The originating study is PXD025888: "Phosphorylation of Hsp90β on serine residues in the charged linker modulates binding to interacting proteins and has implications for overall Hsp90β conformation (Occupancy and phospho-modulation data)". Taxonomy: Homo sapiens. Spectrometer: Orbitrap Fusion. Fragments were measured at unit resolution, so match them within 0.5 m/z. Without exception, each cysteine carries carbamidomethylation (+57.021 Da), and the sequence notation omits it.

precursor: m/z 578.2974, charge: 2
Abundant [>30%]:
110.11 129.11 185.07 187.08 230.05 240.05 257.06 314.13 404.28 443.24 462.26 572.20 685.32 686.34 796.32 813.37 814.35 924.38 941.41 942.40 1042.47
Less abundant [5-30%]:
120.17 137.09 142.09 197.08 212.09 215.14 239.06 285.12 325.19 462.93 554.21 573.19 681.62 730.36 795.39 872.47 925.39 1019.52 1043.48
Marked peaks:
185.07	y1
187.08	a2
197.08	b2-H2O
215.14	b2
314.13	y2
325.19	b3-H2O
443.24	y3
554.21	y4-H2O
572.20	y4
573.19	y4 iso1
685.32	y5
686.34	y5 iso1
795.39	y6-H2O
813.37	y6
814.35	y6 iso1
941.41	y7
942.40	y7 iso1
1042.47	y8
1043.48	y8 iso1
Ranking:
1) LTQQLEEER(+10.01) (secure, 99%)
Chemical formula: C41[13C]6H80N10[15N]4O19; Precursor error: -0.4 ppm; From protein: Shootin-1 (SHTN1, A0MZ66); Residues the ladder does not order: none